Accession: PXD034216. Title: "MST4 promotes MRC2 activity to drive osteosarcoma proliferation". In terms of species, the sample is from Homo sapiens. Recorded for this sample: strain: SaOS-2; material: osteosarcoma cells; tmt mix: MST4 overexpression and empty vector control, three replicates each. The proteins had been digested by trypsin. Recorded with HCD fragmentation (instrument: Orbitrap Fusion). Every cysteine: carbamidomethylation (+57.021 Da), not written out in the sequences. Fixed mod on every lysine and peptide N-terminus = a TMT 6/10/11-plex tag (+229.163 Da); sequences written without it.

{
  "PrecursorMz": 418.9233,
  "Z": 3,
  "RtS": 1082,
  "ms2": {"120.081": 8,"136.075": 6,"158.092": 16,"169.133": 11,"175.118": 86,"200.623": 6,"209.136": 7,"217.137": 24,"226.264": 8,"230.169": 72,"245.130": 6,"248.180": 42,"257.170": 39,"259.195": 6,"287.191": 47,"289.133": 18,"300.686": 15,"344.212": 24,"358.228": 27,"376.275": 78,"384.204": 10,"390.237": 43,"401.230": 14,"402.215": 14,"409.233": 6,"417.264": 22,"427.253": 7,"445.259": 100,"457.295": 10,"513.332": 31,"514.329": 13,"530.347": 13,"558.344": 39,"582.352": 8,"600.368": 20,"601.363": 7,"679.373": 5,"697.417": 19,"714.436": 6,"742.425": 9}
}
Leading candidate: NTLPSHK
Reliability: 99%
Molecular formula: C50[13C]8H97N13[15N]2O15 | Monoisotopic mass: 1253.7498 Da | Precursor error: -1.3 ppm | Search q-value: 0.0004 | From protein: Protein POLR1D, isoform 2 (POLR1D, P0DPB5) | Protein positions: 53-59 | Protein's organism: Homo sapiens | Observed mass: 1253.748 Da
Fragment assignments: 230.169 is intact tag, 257.170 is y2 2+, 300.686 is y3 2+, 344.212 is b1, 376.275 is y1, 417.264 is a2, 427.253 is b2-H2O, 445.259 is b2, 513.332 is y2, 530.347 is a3, 558.344 is b3, 582.352 is y3-H2O, 600.368 is y3, 697.417 is y4, 714.436 is a5, 742.425 is b5